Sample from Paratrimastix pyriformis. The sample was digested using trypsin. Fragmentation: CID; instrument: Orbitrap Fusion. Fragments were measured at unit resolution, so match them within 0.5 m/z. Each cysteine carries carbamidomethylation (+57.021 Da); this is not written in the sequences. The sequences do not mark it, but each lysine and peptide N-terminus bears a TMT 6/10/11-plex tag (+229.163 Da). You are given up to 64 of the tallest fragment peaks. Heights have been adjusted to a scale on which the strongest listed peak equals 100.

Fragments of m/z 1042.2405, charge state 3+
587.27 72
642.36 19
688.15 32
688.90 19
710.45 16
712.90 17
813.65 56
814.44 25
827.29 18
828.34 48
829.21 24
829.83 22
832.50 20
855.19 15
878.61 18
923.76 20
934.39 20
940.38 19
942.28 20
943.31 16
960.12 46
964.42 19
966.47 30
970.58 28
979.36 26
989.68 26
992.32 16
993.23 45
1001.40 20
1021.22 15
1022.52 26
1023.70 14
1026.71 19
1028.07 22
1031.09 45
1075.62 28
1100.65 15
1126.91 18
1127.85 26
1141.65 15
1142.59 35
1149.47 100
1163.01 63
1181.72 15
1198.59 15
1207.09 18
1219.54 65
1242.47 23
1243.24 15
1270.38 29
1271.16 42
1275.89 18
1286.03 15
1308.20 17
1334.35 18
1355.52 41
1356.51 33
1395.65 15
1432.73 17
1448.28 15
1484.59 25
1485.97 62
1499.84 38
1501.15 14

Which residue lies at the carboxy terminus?
K = lysine.

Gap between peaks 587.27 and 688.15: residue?
Delta = 100.88; match: threonine (T) (residue mass 101.05).

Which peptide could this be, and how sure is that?
* WLLADMQVARPDMVGAPTAALTPGGK (prob. 99%)

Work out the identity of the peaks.
1149.47 [y21++] | 587.27 [y4] | 1219.54 [b21++] | 1163.01 [b20++] | 813.65 [b12++] | 828.34 [b5] | 1355.52 [y25++] | 1499.84 [y14] | 688.15 [y5] | 829.21 [b5 iso1] | 1242.47 [y23++] | 934.39 [y17++] | 642.36 [b3] | 1126.91 [b19++] | 992.32 [b16++] | 1141.65 [y10] | 1395.65 [b10-H2O]

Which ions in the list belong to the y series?
y4, y5, y10, y14, y17, y21, y23 and y25.